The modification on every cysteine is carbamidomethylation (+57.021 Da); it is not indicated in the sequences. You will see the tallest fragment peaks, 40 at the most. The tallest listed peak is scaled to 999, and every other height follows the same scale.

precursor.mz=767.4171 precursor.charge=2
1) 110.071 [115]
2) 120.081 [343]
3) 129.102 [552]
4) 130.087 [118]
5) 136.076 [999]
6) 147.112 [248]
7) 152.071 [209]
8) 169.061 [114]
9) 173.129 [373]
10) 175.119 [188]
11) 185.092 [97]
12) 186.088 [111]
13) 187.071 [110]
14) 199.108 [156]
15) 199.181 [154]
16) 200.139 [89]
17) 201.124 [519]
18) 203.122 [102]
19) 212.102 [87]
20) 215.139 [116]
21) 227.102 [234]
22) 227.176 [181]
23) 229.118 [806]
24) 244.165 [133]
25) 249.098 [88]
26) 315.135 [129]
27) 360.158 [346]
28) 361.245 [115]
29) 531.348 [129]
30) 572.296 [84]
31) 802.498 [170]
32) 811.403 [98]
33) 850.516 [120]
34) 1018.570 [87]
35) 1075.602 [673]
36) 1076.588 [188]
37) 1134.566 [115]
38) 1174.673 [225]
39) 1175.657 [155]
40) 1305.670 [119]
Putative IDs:
1) DLMVGSEGTLGIITK (0.99)
Theoretical neutral mass: 1532.8120 Da; Mass error: +5.0 ppm; Bond coverage: 8 of 14; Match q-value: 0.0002; From protein: Glycolate oxidase, subunit GlcD (ANACAC_01353, B0MCR1)
Fragment ions:
147.112	y1
361.245	y3
531.348	y5
802.498	y8
1018.570	y10
1075.602	y11
1174.673	y12
229.118	b2
360.158	b3
129.102	y1-H2O
130.087	y1-NH3
201.124	a2

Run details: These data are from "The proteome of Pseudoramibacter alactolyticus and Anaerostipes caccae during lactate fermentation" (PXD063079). Organisms in this study: Anaerostipes caccae and Pseudoramibacter alactolyticus. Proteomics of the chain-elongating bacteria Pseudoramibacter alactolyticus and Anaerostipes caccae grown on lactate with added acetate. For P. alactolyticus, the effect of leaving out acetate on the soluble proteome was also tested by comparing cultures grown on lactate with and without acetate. Enzymatic digestion was performed using trypsin. Instrument: Q Exactive, HCD.